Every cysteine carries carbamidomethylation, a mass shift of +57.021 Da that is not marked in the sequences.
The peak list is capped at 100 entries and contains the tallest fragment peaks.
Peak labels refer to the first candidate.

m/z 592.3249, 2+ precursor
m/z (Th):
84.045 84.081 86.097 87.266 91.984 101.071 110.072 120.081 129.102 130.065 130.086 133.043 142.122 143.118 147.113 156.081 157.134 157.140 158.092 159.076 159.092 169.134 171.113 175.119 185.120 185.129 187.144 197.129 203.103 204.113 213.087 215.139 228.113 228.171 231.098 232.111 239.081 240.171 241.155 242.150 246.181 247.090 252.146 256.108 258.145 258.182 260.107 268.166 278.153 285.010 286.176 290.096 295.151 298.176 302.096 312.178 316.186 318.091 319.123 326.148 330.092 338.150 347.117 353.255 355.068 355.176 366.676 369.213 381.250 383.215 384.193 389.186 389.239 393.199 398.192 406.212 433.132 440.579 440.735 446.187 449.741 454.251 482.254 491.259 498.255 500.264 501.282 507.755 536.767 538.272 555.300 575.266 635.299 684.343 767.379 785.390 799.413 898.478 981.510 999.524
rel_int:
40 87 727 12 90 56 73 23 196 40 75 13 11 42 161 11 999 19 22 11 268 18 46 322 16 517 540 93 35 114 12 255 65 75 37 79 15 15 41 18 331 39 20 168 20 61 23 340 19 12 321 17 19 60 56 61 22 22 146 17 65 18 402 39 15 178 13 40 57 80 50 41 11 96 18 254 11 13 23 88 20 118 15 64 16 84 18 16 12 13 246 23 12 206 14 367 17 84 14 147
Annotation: 175.12 -> y_1, 312.18 -> y_2, 383.22 -> y_3, 454.25 -> y_4, 555.30 -> y_5, 278.15 -> y_5++, 684.34 -> y_6, 785.39 -> y_7, 393.20 -> y_7++, 898.48 -> y_8, 449.74 -> y_8++, 999.52 -> y_9, 500.26 -> y_9++, 185.13 -> b_2, 286.18 -> b_3, 158.09 -> y_1-NH3, 295.15 -> y_2-NH3, 538.27 -> y_5-NH3, 767.38 -> y_7-H2O, 384.19 -> y_7-H2O++, 440.74 -> y_8-H2O++, 981.51 -> y_9-H2O, 491.26 -> y_9-H2O++, 268.17 -> b_3-H2O, 381.25 -> b_4-H2O, 157.13 -> a_2, 258.18 -> a_3, 187.14 -> internal IT-CO, 197.13 -> internal IT-H2O, 203.10 -> internal TE-CO, 213.09 -> internal TE-H2O, 215.14 -> internal IT, 231.10 -> internal TE, 298.18 -> internal TLT-H2O, 316.19 -> internal TLT, 84.05 -> imm(E-H2O), 86.10 -> imm(L/I), 110.07 -> imm(H)
Leading candidate: AITLTETAAHR (prob. 99%)
PTMs: none
Molecular formula: C50H86N16O17
Calculated mass: 1182.6357 Da
Mass error: -0.4 ppm
Explained intensity: 62%
Bond coverage: 9 of 10
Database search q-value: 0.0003
Protein: Iron-binding protein IscA (iscA, A0A191W204)
Residues: 2-12
Order not fixed by the main ion series: A1-I2

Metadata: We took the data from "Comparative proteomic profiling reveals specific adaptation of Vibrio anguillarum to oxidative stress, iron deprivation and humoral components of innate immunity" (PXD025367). Sample organism: Vibrio anguillarum. Digestion was done with trypsin. Instrument: Q Exactive; fragmentation: HCD.